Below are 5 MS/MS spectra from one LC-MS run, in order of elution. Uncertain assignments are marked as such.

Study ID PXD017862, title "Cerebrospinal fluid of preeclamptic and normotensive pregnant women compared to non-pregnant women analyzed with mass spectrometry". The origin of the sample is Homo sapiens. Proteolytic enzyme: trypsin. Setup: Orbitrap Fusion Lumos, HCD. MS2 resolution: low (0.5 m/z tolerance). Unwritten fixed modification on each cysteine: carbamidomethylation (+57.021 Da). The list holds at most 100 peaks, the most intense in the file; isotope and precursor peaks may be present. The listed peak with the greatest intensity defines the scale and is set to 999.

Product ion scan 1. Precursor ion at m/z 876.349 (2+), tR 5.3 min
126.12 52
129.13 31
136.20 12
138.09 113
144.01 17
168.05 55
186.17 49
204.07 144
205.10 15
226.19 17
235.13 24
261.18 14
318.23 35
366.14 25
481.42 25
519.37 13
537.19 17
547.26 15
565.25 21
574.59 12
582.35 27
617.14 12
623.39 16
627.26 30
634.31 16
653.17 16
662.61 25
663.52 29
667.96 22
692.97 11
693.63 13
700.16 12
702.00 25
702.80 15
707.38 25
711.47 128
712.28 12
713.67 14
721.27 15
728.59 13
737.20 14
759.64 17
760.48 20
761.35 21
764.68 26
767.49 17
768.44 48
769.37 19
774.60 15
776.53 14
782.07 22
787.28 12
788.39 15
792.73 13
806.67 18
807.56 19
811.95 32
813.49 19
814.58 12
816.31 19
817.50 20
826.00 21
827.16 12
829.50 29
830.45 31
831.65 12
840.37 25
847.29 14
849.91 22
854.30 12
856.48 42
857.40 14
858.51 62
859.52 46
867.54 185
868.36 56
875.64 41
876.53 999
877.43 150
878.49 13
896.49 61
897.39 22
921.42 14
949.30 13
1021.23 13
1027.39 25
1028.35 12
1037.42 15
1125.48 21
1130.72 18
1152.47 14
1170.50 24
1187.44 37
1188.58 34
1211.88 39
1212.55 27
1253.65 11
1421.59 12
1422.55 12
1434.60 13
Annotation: y1-H2O = 129.13 | Y immonium = 136.20 | y2 = 261.18 | y3 = 318.23 | y4 = 481.42 | a5 = 537.19 | b5-H2O = 547.26 | b5 = 565.25 | y5 = 582.35 | b6-H2O = 707.38 | y6 = 711.47 | y6 iso1 = 712.28 | y7 = 768.44 | y7 iso1 = 769.37 | y15 2+ = 811.95 | precursor-H2O 2+ = 867.54 | y10 = 1027.39 | y10 iso1 = 1028.35 | b11-H2O = 1152.47 | b11 = 1170.50 | y11 = 1187.44 | y11 iso1 = 1188.58 | b12-H2O = 1253.65 | y13 = 1421.59 | y13 iso1 = 1422.55 | b13 = 1434.60
Peptide: ESNPHCGSDGQ[+0.9840]TYGNK
P(correct): 55%
Other contenders: something else (45%)

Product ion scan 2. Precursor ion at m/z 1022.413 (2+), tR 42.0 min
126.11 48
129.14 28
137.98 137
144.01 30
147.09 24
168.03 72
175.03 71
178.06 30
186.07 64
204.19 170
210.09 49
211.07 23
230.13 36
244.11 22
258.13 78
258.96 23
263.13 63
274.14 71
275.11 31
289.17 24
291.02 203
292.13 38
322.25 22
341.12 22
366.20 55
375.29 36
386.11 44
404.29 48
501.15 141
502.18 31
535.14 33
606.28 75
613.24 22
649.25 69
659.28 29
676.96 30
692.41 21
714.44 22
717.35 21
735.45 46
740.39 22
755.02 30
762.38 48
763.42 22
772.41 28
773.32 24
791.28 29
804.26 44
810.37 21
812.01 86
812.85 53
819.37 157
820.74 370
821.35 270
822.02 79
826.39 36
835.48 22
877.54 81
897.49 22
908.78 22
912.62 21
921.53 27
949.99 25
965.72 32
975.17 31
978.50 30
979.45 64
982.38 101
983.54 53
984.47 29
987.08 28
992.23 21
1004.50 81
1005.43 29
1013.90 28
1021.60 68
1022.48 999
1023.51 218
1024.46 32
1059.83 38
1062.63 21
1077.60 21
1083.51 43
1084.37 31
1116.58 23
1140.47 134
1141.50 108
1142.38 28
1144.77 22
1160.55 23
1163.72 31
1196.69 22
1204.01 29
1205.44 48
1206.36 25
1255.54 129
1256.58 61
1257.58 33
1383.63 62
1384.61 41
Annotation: no ion series assigned
Peptide: no peptide assigned

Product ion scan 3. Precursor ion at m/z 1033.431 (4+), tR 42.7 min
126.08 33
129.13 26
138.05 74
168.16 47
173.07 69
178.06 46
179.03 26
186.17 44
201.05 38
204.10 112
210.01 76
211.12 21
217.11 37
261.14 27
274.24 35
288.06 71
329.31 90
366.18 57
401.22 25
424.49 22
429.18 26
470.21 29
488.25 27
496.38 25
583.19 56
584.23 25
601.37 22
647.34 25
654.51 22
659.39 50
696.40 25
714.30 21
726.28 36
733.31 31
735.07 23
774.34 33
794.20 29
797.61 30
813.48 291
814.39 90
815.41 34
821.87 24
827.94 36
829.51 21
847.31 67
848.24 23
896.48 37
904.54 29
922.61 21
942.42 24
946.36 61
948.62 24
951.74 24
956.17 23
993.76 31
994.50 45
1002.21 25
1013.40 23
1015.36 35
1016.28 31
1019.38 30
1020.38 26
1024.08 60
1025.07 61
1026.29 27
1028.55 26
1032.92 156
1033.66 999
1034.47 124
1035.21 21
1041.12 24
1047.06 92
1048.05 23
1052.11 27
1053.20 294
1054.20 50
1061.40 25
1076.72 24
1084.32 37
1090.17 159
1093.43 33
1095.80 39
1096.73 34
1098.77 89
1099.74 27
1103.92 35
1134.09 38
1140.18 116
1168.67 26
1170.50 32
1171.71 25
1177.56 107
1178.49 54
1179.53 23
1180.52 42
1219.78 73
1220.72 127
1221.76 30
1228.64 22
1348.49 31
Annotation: a2 = 173.07 | b2 = 201.05 | b3 = 288.06 | y3 = 329.31 | b5-H2O = 470.21 | b5 = 488.25 | b6-H2O = 583.19 | b6 = 601.37 | y7 = 659.39 | b7-H2O = 696.40 | b7 = 714.30 | y8 = 774.34 | y10 = 946.36 | y28 3+ = 948.62 | y20 2+ = 993.76 | y31-H2O 3+ or y31-NH3 3+ = 1047.06 | y31 3+ = 1053.20 | y11 = 1061.40 | y32-H2O 3+ or y32-NH3 3+ = 1090.17 | y23 2+ = 1177.56 | y14 = 1348.49
Peptide: TVSEALLMEPTDDGN[+0.9840]TTPRNHGVDDDGDDDGDDGGTDGPR isolated at M+1
P(correct): 45%
Other contenders: TVSEALLMEPTDDGNTTPRN[+0.9840]HGVDDDGDDDGDDGGTDGPR isolated at M+1 (40%); something else (15%)
Species: Homo sapiens

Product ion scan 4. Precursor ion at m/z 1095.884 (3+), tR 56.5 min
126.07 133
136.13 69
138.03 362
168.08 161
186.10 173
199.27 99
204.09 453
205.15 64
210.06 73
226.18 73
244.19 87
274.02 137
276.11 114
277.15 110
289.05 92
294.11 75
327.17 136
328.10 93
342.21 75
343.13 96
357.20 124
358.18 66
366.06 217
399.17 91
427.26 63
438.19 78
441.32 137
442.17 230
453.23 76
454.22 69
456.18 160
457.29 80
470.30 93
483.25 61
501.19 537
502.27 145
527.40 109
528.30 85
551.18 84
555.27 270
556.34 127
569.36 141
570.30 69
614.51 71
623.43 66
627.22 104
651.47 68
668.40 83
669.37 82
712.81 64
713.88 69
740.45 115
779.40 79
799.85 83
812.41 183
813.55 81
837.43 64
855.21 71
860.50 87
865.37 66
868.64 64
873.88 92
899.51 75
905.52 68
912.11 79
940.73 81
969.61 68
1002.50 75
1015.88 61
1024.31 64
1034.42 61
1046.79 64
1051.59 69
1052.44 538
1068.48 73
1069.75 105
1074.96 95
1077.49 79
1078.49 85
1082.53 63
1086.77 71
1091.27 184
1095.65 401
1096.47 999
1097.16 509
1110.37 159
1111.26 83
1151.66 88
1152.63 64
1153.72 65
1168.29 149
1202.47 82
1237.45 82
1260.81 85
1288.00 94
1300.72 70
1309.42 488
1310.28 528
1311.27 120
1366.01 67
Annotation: Y immonium = 136.13 | y2 = 276.11 | b3 = 327.17 | b4 = 442.17 | y4-H2O = 483.25 | y4 = 501.19 | y4 iso1 = 502.27 | b5 = 555.27 | b5 iso1 = 556.34 | b6 = 668.40 | y7 = 812.41 | y7 iso1 = 813.55 | y20 2+ = 1074.96 | y10 = 1152.63 | y22 2+ = 1168.29 | b23 2+ = 1237.45 | y24 2+ = 1309.42
Peptide: VVQDLIPWDAGTDSGVTYESPN[+0.9840]KPTIPQEK
P(correct): 45%
Other contenders: VVQDLIPWDAGTDSGVTYESPNKPTIPQEK isolated at M+1 (40%); something else (15%)
The extra dalton could be deamidation or an isotope peak.
Species: Homo sapiens

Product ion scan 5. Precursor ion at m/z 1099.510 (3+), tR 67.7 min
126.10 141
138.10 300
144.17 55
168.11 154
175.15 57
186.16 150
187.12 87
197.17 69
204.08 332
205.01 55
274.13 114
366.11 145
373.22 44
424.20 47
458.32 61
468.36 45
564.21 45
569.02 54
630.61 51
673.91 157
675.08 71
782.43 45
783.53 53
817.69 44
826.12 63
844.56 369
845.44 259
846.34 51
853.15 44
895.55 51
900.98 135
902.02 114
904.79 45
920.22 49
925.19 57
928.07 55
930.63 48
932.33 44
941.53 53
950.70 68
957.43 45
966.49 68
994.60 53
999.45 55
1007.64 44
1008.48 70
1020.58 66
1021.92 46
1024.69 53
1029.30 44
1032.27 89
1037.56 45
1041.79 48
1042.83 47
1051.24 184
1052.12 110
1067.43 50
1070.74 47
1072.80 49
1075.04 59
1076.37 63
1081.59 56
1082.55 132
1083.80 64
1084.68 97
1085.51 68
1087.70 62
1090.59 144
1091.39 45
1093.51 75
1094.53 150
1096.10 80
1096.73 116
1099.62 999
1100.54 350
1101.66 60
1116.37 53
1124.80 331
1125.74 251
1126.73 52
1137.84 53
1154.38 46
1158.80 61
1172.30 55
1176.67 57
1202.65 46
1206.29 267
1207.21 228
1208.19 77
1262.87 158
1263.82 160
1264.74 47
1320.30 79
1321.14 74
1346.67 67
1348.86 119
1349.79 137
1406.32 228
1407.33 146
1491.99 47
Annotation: y1 = 175.15 | b4 = 373.22 | y10 2+ = 673.91 | y13 2+ = 844.56 | y14 2+ = 900.98 | y15 2+ = 950.70 | y25 3+ = 994.60 | y16 2+ = 1007.64 | y17 2+ = 1051.24 | precursor-H2O 3+ = 1093.51 | y18 2+ = 1124.80 | y19 2+ = 1206.29 | y20 2+ = 1262.87 | y21 2+ = 1320.30 | y10 = 1346.67 | y22 2+ = 1348.86 | y23 2+ = 1406.32
Peptide: VSQ[+0.9840]GLN[+0.9840]GDLYFSNVLPEDTREDYICYAR
P(correct): 60%
Other contenders: VSQGLN[+0.9840]GDLYFSNVLPEDTREDYICYAR isolated at M+1 (25%); VSQ[+0.9840]GLNGDLYFSN[+0.9840]VLPEDTREDYICYAR (5%)
Species: Homo sapiens